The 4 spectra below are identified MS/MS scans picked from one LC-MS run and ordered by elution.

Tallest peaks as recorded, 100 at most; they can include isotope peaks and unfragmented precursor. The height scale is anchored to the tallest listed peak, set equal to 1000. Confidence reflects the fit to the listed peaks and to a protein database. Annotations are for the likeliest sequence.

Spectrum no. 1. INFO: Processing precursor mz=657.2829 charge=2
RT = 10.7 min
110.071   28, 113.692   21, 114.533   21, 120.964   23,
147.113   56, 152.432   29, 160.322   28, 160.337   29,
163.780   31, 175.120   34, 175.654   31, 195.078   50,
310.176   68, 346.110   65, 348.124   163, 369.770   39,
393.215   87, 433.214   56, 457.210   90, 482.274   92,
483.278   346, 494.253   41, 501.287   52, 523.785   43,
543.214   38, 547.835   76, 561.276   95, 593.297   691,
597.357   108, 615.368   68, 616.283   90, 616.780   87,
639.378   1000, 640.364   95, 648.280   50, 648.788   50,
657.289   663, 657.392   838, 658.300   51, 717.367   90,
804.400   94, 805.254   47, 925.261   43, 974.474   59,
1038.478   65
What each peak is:
175.120,y1 +R
433.214,y5
561.276,y6 +Q
717.367,y8 +GV
804.400,y9 +S
1038.478,y11 +SM(+15.99)
974.474,y11-CH4SO
346.110,b3-NH3
648.280,precursor-H2O^2
657.289,precursor^2
648.788,precursor-H2O^2+i
Leading candidate: QM(+15.99)SM(+15.99)SGVQSGGGR
Conf.: 90%
Modified residues: oxidation on M2 and oxidation on M4 | Bond coverage: 6 of 12 | Protein match: Eukaryotic translation initiation factor 4G1, isoform B (eIF4G1, A8DZ29) | Residues the ladder does not order: Q1-M2, S3-M4, G6-V7, S9-G12

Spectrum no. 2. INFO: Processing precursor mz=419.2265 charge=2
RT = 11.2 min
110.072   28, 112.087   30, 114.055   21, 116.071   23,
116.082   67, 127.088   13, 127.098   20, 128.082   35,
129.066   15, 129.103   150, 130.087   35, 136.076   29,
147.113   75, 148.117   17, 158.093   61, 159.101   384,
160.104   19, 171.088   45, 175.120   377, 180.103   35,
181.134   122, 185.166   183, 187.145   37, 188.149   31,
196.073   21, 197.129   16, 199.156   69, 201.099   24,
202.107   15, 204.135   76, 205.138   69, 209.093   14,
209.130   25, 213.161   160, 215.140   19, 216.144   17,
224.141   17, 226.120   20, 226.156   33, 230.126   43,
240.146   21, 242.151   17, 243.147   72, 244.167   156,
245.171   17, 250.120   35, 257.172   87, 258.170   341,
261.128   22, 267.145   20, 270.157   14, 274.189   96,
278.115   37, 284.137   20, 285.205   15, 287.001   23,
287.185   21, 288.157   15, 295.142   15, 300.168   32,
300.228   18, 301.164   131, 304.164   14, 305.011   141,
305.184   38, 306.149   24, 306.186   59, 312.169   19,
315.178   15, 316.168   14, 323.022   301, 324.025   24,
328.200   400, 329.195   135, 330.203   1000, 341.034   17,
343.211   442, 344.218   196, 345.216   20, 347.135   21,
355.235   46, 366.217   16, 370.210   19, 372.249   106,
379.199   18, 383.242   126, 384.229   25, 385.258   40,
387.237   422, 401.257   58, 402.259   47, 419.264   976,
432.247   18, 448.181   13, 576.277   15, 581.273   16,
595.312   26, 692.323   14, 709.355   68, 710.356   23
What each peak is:
147.113,y1 +K
244.167,y2 +P
345.216,y3 +T
432.247,y4 +S
595.312,y5 +Y
709.355,y6 +N
243.147,b2 +KN
129.103,y1-H2O
130.087,y1-NH3
226.156,y2-H2O
692.323,y6-NH3
226.120,b2-NH3
576.277,b5-H2O
136.076,Y immonium
148.117,y1+i
245.171,y2+i
710.356,y6+i
Leading candidate: KNYSTPK
Conf.: 90%
Modified residues: none | Bond coverage: 6 of 6 | Protein match: Ubiquitin-ribosomal protein eS31 fusion protein (RpS27A, P15357) | Residues the ladder does not order: none

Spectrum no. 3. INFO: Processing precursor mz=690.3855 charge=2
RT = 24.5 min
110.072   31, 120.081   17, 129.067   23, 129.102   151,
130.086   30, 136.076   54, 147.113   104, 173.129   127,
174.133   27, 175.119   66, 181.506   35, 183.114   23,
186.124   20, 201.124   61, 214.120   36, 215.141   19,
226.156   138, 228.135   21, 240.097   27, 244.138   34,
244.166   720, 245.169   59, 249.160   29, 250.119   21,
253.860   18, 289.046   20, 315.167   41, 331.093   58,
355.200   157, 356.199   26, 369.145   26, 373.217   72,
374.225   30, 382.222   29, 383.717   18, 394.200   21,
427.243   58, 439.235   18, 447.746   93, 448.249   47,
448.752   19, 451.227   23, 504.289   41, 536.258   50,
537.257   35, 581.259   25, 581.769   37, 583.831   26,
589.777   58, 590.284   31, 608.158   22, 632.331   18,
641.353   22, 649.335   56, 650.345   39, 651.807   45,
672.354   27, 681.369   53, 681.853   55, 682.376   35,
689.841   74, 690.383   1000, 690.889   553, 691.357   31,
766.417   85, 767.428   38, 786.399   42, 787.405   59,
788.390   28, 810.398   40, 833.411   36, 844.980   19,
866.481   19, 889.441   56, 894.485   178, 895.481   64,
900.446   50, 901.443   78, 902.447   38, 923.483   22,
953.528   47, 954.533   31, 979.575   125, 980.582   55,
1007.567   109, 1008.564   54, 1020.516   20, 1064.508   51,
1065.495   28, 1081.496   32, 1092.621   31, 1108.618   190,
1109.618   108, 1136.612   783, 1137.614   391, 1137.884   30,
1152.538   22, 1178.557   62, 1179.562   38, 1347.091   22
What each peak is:
147.113,y1 +K
244.166,y2 +P
953.528,y8
583.831,y10^2 +GR
214.120,b2 +VN
427.243,b4 +GR
766.417,b7 +PLE
383.717,b7^2
894.485,b8 +Q
447.746,b8^2
1007.567,b9 +I
504.289,b9^2
1136.612,b10 +E
129.102,y1-H2O
130.086,y1-NH3
226.156,y2-H2O
355.200,y3-H2O
1092.621,y9-NH3
632.331,y11-NH3^2
439.235,b8-NH3^2
186.124,a2
979.575,a9
1108.618,a10
245.169,y2+i
448.249,b8^2+i
448.752,b8^2+2i
895.481,b8+i
954.533,y8+i
980.582,a9+i
1008.564,b9+i
1109.618,a10+i
1137.614,b10+i
Leading candidate: VNGRPLEQIEPK
Conf.: 99%
Modified residues: none | Bond coverage: 7 of 11 | Protein match: Small ribosomal subunit protein uS9 (RpS16, Q9W237) | Residues the ladder does not order: V1-N2, G3-R4, P5-E7

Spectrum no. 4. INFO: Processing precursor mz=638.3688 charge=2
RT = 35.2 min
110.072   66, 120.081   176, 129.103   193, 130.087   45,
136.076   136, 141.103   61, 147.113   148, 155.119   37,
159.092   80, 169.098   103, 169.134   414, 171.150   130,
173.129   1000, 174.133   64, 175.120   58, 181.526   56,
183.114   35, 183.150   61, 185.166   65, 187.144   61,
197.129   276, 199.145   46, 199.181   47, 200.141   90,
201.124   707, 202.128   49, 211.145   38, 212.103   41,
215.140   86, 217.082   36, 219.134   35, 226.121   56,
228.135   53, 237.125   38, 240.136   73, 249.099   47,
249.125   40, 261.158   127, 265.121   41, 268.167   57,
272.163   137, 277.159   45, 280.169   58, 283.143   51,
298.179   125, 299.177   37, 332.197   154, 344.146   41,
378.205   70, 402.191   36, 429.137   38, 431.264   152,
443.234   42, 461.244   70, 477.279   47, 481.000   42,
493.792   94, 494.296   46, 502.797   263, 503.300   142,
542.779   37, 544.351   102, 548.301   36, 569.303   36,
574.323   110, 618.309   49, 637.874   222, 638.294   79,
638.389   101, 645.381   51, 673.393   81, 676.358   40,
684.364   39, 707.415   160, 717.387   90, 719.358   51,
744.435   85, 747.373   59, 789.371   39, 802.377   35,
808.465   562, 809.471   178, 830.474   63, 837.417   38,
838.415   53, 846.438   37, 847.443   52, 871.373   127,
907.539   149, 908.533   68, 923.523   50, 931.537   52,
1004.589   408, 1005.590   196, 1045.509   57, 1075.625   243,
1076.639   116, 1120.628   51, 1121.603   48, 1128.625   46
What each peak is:
147.113,y1 +K
261.158,y2 +N
332.197,y3 +A
431.264,y4 +V
544.351,y5 +L
707.415,y6 +Y
808.465,y7 +T
907.539,y8 +V
1004.589,y9 +P
502.797,y9^2
1075.625,y10 +A
201.124,b2 +SI
272.163,b3 +A
129.103,y1-H2O
130.087,y1-NH3
493.792,y9-H2O^2
183.114,b2-H2O
173.129,a2
141.103,int. AP-CO
169.098,int. AP
169.134,int. PV-CO
197.129,int. PV
237.125,int. TY-CO
265.121,int. TY
268.167,int. APV
277.159,int. YL
280.169,int. PVT-H2O
298.179,int. PVT
378.205,int. TYL
461.244,int. PVTY
136.076,Y immonium
174.133,a2+i
202.128,b2+i
494.296,y9-H2O^2+i
503.300,y9^2+i
809.471,y7+i
1005.590,y9+i
Leading candidate: SIAPVTYLVANK
Conf.: 99%
Modified residues: none | Bond coverage: 10 of 11 | Protein match: Bifunctional glutamate/proline--tRNA ligase (GluProRS, P28668) | Residues the ladder does not order: S1-I2

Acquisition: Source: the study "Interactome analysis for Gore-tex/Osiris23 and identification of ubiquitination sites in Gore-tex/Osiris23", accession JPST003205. Organism(s): Drosophila melanogaster. Sample conditions: strain: Schneider 2 (S2) cells; material: cultured cells; medium: Sf-900II serum-free medium. Proteins were cut into peptides with trypsin.